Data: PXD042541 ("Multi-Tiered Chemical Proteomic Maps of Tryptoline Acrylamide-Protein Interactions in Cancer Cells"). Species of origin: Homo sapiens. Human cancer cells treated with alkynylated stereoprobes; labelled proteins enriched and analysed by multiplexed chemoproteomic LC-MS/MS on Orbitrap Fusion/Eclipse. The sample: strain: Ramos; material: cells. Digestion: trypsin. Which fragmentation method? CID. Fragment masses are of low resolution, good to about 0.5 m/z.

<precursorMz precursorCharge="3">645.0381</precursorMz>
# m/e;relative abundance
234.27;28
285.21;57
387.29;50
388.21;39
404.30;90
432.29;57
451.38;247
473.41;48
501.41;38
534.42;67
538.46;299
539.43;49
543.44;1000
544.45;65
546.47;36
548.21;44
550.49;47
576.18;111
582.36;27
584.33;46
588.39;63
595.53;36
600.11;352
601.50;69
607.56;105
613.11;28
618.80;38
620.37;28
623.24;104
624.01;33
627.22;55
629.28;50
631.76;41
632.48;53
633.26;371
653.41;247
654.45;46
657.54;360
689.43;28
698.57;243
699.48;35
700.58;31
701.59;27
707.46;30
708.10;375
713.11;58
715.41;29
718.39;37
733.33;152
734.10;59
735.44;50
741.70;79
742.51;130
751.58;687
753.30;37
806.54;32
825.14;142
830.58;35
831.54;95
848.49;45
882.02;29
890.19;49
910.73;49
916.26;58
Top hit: IGNFSTDIK(tmtpro)DSK(tmtpro) [0.99]
Modifications: a TMTpro tag on K9 and a TMTpro tag on K12
Formula: C73[13C]14H143N17[15N]4O27
Precursor mass error: +5.8 ppm
Explained intensity: 66%
Bonds covered: 11 of 11
Protein match: Plastin-2 (LCP1, P13796)
Position in protein: 286-297
Taxon: Homo sapiens
Measured neutral mass: 1932.092 Da
Assigned peaks: 285.21 is b(3) | 404.30 is a(4) | 432.29 is b(4) | 451.38 is y(1) | 538.46 is y(2) | 539.43 is y(2) iso1 | 543.44 is y(4)²⁺ | 600.11 is y(5)²⁺ | 607.56 is y(11)³⁺ | 620.37 is b(6) | 653.41 is y(3) | 654.45 is y(3) iso1 | 657.54 is y(6)²⁺ | 698.57 is b(10)²⁺ | 708.10 is y(7)²⁺ | 733.33 is b(11)-H2O²⁺ or b(11)-NH3²⁺ | 735.44 is b(7) | 751.58 is y(8)²⁺ | 825.14 is y(9)²⁺ | 848.49 is b(8) | 882.02 is y(10)²⁺ | 910.73 is y(11)²⁺